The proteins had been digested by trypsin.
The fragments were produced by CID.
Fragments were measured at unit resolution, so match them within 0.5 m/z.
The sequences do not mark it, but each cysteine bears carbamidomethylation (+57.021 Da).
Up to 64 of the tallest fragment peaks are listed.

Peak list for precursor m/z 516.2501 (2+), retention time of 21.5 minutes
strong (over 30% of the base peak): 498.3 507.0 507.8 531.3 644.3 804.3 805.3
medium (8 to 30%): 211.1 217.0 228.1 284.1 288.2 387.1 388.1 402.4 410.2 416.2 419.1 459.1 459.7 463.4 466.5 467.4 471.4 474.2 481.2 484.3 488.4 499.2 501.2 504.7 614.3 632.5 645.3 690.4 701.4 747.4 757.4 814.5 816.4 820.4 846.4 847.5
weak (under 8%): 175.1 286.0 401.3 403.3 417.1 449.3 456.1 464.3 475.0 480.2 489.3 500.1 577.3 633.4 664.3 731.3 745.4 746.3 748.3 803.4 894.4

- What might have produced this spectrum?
  * VQCLGSPDR | 99%

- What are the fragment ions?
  [(804.3, "y_7"), (507.0, "parent-H2O++"), (531.3, "y_5"), (644.3, "y_6"), (805.3, "y_7 iso1"), (228.1, "b_2"), (388.1, "b_3"), (387.1, "y_3"), (501.2, "b_4"), (474.2, "y_4"), (484.3, "b_4-NH3"), (211.1, "b_2-NH3"), (456.1, "y_4-H2O"), (175.1, "y_1")]

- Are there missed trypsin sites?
  No missed sites.

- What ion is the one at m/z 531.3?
  The identity of the m/z 531.3 peak is y_5: the last 5 residues (GSPDR), charge 1+.

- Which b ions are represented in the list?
  b2, b3 and b4.